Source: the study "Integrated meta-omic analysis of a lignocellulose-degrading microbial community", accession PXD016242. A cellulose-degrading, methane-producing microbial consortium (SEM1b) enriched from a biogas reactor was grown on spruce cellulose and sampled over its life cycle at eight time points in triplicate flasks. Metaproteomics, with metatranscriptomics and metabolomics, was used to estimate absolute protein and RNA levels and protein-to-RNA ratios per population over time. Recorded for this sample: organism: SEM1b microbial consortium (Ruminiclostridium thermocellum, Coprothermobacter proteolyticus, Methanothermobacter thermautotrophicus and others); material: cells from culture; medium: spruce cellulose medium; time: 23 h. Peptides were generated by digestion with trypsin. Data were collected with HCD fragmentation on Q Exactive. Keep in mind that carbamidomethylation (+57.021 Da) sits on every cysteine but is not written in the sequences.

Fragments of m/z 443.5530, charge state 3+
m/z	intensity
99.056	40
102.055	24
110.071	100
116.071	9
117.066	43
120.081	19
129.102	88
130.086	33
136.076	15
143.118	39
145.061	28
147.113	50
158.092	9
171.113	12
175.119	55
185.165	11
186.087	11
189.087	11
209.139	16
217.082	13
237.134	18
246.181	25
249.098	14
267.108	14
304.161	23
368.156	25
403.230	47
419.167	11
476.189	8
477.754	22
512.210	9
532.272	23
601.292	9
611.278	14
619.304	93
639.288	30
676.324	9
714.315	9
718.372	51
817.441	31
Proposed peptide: GSTEHVVSEVER
Est. probability: 99%
Calculated mass: 1327.6368 Da | Precursor mass error: +0.3 ppm | Share of listed intensity explained: 62% | Backbone bonds with an ion: 9 of 11 | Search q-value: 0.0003 | Source protein: Thermosome subunit beta (thsB, O26885) | Residues: 371-382 | Protein's organism: Methanothermobacter thermautotrophicus
Ion assignments: 102.055 is Imm-E; 110.071 is Imm-H; 117.066 is a2; 145.061 is b2; 158.092 is y1-NH3; 175.119 is y1; 189.087 is ST internal; 209.139 is HV-CO internal; 217.082 is SE internal; 237.134 is HV internal; 249.098 is EH-H2O internal; 267.108 is EH internal; 304.161 is y2; 368.156 is TEH internal; 403.230 is y3; 477.754 is y8²⁺; 512.210 is b5; 532.272 is y4; 601.292 is y5-H2O; 611.278 is b6; 619.304 is y5; 718.372 is y6; 817.441 is y7